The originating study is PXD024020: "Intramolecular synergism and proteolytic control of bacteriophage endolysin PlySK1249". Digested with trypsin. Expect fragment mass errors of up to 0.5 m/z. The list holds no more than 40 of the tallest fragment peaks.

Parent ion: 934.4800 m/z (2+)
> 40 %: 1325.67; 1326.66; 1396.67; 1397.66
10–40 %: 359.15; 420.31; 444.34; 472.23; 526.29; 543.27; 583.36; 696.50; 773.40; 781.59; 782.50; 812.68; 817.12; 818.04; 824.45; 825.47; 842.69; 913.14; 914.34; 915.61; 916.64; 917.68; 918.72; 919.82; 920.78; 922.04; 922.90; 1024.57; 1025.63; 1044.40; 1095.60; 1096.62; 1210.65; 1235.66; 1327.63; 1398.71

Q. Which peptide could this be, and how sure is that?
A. IMNIADDASIQLYSSVK
Est. probability: 0.99

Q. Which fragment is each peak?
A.
y4: 420.31
y5 +Y: 583.36
y6 +L: 696.50
y7 +Q: 824.45
y9 +SI: 1024.57
y10 +A: 1095.60
y11 +D: 1210.65
y12 +D: 1325.67
y13 +A: 1396.67
y15²⁺ +NI: 812.68
b3 +IMN: 359.15
b4 +I: 472.23
b5 +A: 543.27
b7 +DD: 773.40
b10 +ASI: 1044.40
b5-NH3: 526.29
a4: 444.34
y7 iso1: 825.47
y9 iso1: 1025.63
y10 iso1: 1096.62
y12 iso1: 1326.66
y13 iso1: 1397.66